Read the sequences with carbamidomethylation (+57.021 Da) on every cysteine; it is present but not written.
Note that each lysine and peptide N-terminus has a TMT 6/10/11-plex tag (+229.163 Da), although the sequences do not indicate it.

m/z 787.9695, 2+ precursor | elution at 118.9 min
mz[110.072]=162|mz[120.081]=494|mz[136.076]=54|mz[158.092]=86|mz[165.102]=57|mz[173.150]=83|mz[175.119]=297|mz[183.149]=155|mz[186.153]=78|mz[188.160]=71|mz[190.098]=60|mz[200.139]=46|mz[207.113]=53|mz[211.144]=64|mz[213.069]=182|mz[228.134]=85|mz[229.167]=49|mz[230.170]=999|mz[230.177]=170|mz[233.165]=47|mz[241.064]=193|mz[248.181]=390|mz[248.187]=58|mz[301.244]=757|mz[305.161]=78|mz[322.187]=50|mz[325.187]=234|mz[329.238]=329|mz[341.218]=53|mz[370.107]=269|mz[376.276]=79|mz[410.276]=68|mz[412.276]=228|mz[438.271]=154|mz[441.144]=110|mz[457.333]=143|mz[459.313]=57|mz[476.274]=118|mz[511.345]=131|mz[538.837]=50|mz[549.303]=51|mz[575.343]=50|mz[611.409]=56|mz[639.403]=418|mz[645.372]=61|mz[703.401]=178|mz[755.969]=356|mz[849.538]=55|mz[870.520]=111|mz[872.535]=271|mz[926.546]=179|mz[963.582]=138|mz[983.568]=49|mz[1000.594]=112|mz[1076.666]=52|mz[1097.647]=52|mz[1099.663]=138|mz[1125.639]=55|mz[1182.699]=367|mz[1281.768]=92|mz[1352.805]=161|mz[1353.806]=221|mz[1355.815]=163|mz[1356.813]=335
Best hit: VM(+15.99)VQPINLIFR, probability 99%
Mods: oxidation on M2 | Molecular formula: C70[13C]4H124N17[15N]O17S | Calculated monoisotopic mass: 1573.9217 Da | Error: +1.7 ppm | Share of listed intensity explained: 59% | Bonds covered: 6 of 10 | Protein: Small nuclear ribonucleoprotein E (SNRPE, P62304) | Order not fixed by the main ion series: P5-I9
Fragment assignments:
  175.119 y1
  322.187 y2
  872.535 y7
  1000.594 y8
  1099.663 y9
  329.238 b1
  476.274 b2
  575.343 b3
  703.401 b4
  158.092 y1-17
  305.161 y2-17
  645.372 y5-17
  983.568 y8-17
  1182.699 y10-64
  412.276 b2-64
  511.345 b3-64
  639.403 b4-64
  849.538 b6-64
  963.582 b7-64
  1076.666 b8-64
  301.244 a1
  755.969 precursor-64^2
  325.187 internal VQP
  341.218 internal INL
  438.271 internal VQPI
  120.081 F immonium
  230.170 tag ion

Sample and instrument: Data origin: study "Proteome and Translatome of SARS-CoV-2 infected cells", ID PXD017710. The sample originates from Homo sapiens. The sample: run type: fraction series; material: cells; fraction: 8. enzyme=trypsin. MS instrument: Q Exactive HF | fragmentation: HCD.